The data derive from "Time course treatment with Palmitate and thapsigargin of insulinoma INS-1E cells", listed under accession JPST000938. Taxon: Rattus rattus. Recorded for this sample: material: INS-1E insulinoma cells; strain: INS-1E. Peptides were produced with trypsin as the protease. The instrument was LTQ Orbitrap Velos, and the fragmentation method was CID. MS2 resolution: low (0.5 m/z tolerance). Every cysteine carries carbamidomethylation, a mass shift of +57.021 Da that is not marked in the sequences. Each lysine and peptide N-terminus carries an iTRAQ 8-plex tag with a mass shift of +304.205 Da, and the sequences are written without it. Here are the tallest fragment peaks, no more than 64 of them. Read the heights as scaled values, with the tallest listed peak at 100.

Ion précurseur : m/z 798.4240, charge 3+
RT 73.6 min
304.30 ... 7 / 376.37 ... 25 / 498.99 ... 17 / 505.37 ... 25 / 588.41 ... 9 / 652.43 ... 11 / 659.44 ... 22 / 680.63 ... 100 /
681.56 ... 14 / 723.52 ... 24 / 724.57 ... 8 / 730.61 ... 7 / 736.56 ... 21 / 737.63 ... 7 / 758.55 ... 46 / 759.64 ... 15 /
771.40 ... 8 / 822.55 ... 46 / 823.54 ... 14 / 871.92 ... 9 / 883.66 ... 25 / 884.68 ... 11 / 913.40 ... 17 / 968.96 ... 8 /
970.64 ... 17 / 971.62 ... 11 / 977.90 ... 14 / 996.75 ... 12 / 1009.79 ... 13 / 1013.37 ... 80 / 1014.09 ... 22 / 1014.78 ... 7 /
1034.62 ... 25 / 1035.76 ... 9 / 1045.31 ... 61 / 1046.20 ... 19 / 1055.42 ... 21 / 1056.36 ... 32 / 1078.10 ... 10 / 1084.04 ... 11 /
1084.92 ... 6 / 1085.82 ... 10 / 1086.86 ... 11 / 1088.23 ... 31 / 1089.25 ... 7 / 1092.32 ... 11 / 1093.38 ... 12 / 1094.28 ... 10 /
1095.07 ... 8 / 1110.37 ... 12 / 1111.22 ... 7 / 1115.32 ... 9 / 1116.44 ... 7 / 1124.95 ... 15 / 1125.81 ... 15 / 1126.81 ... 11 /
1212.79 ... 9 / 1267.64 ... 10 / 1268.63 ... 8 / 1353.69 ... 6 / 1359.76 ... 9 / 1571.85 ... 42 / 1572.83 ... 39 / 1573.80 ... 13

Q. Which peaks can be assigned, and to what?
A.
y2 +ER	304.30
y3 +K	736.56
y4 +F	883.66
y5 +L	996.75
y5++	498.99
y6 +E	1125.81
y7 +S	1212.79
y8 +F	1359.76
y8++	680.63
y10 +PD	1571.85
y12++ +AV	871.92
y14++ +EM[Oxidation]	1009.79
b1 +A	376.37
b2 +E	505.37
b3 +M[Oxidation]	652.43
b4 +A	723.52
b5 +V	822.55
b7 +PD	1034.62
b14++	1110.37
b4 13C	724.57
y3 13C	737.63
b5 13C	823.54
y4 13C	884.68
b7 13C	1035.76
y6 13C	1126.81
y10 13C	1572.83

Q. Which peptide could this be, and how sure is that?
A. AEM[Oxidation]AVPDFSELFKER
How sure: 99%
Also possible: n/a

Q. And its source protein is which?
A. Endoplasmic reticulum transmembrane helix translocase (Atp13a1, A6KAB6, Rattus norvegicus), residues 221 to 235.